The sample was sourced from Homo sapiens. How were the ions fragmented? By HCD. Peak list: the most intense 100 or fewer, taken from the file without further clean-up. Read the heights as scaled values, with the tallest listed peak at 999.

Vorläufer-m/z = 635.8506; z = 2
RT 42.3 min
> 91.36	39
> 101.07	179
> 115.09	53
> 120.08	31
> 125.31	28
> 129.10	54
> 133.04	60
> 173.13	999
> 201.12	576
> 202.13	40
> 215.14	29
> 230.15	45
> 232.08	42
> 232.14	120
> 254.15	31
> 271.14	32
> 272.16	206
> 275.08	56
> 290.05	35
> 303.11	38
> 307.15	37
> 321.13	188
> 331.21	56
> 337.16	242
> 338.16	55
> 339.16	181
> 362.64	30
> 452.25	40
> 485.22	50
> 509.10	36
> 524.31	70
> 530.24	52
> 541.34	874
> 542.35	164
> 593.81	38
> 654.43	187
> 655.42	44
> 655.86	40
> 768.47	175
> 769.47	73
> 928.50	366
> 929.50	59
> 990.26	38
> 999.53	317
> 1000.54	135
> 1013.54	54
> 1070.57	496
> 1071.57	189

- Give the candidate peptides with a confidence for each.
  TVAAC[Carbamidomethyl]NLPIVRG - very strong

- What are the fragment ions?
  232.14 y2
331.21 y3
541.34 y5
654.43 y6
768.47 y7
928.50 y8
999.53 y9
1070.57 y10
201.12 b2
272.16 b3
524.31 y5-17
254.15 b3-18
485.22 b5-18
173.13 a2
232.08 AC[Carbamidomethyl] internal
275.08 C[Carbamidomethyl]N internal
303.11 AAC[Carbamidomethyl] internal
133.04 immonium C(cam)
202.13 b2 13C
542.35 y5 13C
769.47 y7 13C
929.50 y8 13C
1000.54 y9 13C
1071.57 y10 13C